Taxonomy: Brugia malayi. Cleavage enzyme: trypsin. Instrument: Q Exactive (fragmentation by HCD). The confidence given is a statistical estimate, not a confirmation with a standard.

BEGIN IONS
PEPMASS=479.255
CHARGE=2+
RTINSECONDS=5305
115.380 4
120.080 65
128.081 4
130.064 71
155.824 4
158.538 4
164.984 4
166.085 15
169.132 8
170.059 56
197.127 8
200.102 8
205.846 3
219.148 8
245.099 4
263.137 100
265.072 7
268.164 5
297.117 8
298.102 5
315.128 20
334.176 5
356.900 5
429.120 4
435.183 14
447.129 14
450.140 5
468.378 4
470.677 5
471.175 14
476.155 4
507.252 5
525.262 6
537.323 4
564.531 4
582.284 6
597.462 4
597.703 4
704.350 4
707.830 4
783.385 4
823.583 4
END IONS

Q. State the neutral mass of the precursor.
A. A neutral mass of 956.495 Da follows from (m/z − 1.00728) × 2.

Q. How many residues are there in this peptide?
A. The peptide has 9 residues.

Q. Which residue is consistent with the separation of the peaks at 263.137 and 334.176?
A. The observed gap, 71.039, agrees with the residue mass of alanine (A), 71.037.

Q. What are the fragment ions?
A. 166.09 [y1], 263.14 [y2], 334.18 [y3], 200.10 [b2], 315.13 [b3], 525.26 [b5], 297.12 [b3-H2O], 298.10 [b3-NH3], 507.25 [b5-H2O], 169.13 [PV-CO internal], 197.13 [PV internal], 268.16 [PVA internal], 120.08 [imm. F]

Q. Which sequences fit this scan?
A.
1. QADIPVAPF - firm

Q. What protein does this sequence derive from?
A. Succinate--CoA ligase [ADP-forming] subunit beta, mitochondrial (bma-suca-1, A0A0K0JDI4), residues 36 to 44.

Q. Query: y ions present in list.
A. y1, y2 and y3.

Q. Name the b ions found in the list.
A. b2, b3 and b5.